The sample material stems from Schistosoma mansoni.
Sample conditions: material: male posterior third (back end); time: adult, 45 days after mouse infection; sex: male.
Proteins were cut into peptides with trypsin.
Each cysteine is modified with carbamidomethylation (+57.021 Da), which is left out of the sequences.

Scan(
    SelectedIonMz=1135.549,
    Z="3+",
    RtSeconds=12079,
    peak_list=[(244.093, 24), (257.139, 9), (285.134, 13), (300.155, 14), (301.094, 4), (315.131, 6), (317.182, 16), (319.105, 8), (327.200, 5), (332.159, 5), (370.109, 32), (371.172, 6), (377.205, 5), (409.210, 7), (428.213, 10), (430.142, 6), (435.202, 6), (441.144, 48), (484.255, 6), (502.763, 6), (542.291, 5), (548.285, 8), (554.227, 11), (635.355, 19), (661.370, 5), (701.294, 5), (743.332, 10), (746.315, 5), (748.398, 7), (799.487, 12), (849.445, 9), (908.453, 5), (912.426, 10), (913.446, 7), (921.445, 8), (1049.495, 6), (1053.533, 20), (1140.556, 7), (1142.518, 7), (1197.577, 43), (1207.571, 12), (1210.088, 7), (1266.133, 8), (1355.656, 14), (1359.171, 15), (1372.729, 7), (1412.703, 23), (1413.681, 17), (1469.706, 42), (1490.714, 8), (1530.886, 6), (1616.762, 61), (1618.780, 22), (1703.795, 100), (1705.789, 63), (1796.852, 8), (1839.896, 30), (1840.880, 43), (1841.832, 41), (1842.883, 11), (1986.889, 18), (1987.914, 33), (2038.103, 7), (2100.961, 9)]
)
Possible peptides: {"LADQCTGLQGFLLFHSFGGGTGSGFTSLLMER": "50%", "LADQCTGLQGFLIFHSFGGGTGSGFTSLLMER": "50%"}
Mass alone cannot separate the I and L versions.
Measured neutral mass: 3403.625 Da
Interpreted peaks for the first candidate: [(244.093, "internal-DQ"), (257.139, "internal-FH-CO"), (285.134, "internal-FH"), (300.155, "b3"), (301.094, "internal-CTG-H2O"), (315.131, "internal-ADQ"), (319.105, "internal-CTG"), (428.213, "b4"), (435.202, "y3"), (548.285, "y4"), (661.370, "y5"), (746.315, "b7"), (748.398, "y6"), (849.445, "y7"), (912.426, "y18-NH3++"), (1053.533, "y9"), (1140.556, "y10"), (1197.577, "y11"), (1355.656, "y13"), (1412.703, "y14"), (1469.706, "y15"), (1616.762, "y16"), (1703.795, "y17"), (1840.880, "y18"), (1987.914, "y19")]